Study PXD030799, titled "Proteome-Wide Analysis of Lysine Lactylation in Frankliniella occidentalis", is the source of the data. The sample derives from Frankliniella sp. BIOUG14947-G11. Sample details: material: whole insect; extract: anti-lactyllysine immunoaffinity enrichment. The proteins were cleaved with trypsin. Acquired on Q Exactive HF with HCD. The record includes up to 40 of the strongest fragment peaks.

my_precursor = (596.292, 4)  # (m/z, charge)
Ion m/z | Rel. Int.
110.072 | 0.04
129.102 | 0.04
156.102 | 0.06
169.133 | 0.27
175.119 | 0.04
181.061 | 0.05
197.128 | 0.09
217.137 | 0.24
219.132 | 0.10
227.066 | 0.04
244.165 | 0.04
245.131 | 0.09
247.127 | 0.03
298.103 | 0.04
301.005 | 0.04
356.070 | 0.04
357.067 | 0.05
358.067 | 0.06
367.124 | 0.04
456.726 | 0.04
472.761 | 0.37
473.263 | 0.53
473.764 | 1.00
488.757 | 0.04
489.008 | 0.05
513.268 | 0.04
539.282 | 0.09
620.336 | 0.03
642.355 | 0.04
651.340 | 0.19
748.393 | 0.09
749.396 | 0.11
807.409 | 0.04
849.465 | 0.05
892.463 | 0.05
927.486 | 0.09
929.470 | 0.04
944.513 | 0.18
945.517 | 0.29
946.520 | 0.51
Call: EDADPAAVHAHGNGLGEVK(+72.02)TGHK 35%
Fragment ions: imm. H (110.072); y1-H2O (129.102); b2-H2O (227.066); b3-H2O (298.103); y5 (642.355); y19+++ (651.340); y15++ (807.409); y17++ (892.463); y8 (927.486)